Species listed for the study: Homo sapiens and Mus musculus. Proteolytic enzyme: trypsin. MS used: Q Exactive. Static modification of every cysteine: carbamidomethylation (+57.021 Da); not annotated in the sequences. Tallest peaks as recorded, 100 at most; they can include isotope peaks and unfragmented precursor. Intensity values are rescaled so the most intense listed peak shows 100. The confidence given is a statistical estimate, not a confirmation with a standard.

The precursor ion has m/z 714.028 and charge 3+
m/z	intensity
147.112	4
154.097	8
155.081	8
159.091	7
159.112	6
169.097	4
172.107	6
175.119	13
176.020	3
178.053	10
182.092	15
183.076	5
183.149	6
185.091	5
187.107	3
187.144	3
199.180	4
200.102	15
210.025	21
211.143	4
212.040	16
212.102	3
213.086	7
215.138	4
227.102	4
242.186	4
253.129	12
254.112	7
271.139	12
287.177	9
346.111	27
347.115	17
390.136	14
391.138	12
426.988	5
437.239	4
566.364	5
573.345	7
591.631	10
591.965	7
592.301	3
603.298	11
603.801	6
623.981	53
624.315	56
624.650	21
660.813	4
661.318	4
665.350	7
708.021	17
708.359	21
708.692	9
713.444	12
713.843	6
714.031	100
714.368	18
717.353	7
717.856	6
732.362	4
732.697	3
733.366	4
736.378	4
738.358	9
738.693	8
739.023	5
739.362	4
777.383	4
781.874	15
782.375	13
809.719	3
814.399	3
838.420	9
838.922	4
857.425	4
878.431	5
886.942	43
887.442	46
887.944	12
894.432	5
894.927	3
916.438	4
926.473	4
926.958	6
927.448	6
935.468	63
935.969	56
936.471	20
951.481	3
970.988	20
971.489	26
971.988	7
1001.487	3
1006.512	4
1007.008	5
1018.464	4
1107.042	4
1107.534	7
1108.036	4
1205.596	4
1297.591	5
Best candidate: QAAPPIELDAVW[Dioxidation]EDIRER
Est. probability: 85%
PTMs: dioxidation on W12
Elemental formula: C93H146N26O32
Theoretical neutral mass: 2139.0596 Da
Share of listed intensity explained: 49%
Bond coverage: 11 of 17
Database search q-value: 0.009
Measured neutral mass: 2139.062 Da
Identified fragments:
  624.315 y15^3 isotope
  623.981 y15^3
  887.442 y14^2 isotope
  886.942 y14^2
  971.489 y16^2 isotope
  708.359 p-H2O^3 isotope
  624.650 y15^3 2nd isotope
  970.988 y16^2
  708.021 p-H2O^3
  781.874 y12^2
  182.092 b2-H2O
  200.102 b2
  175.119 y1
  782.375 y12^2 isotope
  253.129 b3-H2O
  271.139 b3
  887.944 y14^2 2nd isotope
  603.298 y9^2
  287.177 y4^2
  838.420 y13^2
  708.692 p-H2O^3 2nd isotope
  665.350 internal PPIELD
  573.345 y4
  971.988 y16^2 2nd isotope
  717.353 y11^2
  159.091 immonium W
  254.112 b3-NH3
  926.958 y15-NH3^2
  603.801 y9^2 isotope
  183.149 internal PI-CO
  172.107 a2
  717.856 y11^2 isotope
  878.431 y14-NH3^2
  183.076 b2-NH3
  211.143 internal PI
  1006.512 b10
  1205.596 y9
  169.097 internal AP
  838.922 y13^2 isotope
  661.318 y10^2 isotope
  437.239 internal PPIE
  660.813 y10^2
  1018.464 y7-NH3